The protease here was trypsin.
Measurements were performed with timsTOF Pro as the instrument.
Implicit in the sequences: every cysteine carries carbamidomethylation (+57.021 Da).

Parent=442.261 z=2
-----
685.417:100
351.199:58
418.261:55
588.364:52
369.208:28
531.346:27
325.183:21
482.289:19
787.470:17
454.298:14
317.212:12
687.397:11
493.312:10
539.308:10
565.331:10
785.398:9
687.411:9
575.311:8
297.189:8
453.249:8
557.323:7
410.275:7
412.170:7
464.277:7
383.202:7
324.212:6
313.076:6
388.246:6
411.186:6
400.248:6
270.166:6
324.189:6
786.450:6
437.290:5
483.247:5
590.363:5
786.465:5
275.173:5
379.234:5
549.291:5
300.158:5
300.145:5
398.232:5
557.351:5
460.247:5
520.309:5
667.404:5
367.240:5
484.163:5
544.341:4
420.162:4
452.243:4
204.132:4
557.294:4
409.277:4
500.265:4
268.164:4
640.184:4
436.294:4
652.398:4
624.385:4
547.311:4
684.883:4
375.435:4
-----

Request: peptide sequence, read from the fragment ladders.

For precursor m/z 442.261 and charge 2+: neutral mass 882.507 Da.

The y series is read from the C-terminus and starts from water plus a proton (19.018):
y2 204.132: +185.114 = a gap that could be G + K
y3 317.212: +113.080 = L/I
y4 418.261: +101.049 = T
y5 531.346: +113.085 = L/I
y6 588.364: +57.018 = G
y7 685.417: +97.053 = P
y8 786.465: +101.048 = T
Delta (MH+ - last y): 97.05 = P

Result: PTPGLTL[185.114], incomplete where a mass is shown. Read L as L or I.

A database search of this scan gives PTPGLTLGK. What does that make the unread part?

185.114: GK, 185.116 by calculation
Peptide mass: 882.517 Da (calculated).

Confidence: secure
Fragment assignments:
  204.132 y2+
  268.164 a3+
  317.212 y3+
  369.208 internal-TPGL
  400.248 y4-H2O+
  418.261 y4+
  482.289 internal-PGLTL
  531.346 y5+
  588.364 y6+
  667.404 y7-H2O+
  685.417 y7+
  786.465 y8+